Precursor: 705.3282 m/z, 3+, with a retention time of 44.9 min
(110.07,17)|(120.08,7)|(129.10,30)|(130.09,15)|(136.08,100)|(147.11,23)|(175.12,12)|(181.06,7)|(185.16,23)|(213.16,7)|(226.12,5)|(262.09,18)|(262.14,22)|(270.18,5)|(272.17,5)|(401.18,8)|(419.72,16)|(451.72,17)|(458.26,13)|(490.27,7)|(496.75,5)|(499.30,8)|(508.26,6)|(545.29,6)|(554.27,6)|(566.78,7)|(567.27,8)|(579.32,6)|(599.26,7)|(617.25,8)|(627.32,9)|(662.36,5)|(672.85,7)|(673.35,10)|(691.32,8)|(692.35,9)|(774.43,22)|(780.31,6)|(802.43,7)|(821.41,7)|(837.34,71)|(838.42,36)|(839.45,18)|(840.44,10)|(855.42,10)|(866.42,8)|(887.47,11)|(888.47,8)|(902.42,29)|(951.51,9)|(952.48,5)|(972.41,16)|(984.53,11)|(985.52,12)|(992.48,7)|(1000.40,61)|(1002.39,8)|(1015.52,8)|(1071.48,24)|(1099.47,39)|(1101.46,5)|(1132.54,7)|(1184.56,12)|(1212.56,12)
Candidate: REDESYGYVLPNHM[Oxidation]M[Oxidation]LK
Conf.: confident, 99%
Modified residues: oxidation on M14 and oxidation on M15; Elemental formula: C91H140N24O30S2; Precursor error: +0.9 ppm; Bond coverage: 10 of 16; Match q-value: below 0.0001; Protein's organism: Homo sapiens; Residues whose order the peaks leave open: R1-D3, E4-S5, P11-N12, M14-L16
Assigned peaks: y1 147.11; y4 554.27; y5 691.32; y7 902.42; y7(2+) 451.72; y8(2+) 508.26; b3 401.18; b5 617.25; b6 780.31; b7 837.34; b8 1000.40; b9 1099.47; b10 1212.56; y1-18 129.10; y1-17 130.09; y4-64 490.27; y7-64(2+) 419.72; y8-64 951.51; a8 972.41; a9 1071.48; a10 1184.56; VL-28 internal 185.16; VL internal 213.16; Imm-H 110.07; Imm-Y 136.08

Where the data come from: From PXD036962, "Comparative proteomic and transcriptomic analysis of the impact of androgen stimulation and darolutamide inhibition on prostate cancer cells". Sample source (organism): Homo sapiens. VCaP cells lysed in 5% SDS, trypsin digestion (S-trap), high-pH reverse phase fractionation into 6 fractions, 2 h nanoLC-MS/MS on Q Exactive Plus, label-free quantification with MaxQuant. Experimental condition: strain: VCaP; material: prostate cancer cell line. Digestion of the proteins employed trypsin. Fragment spectra were generated by HCD and measured on Q Exactive Plus.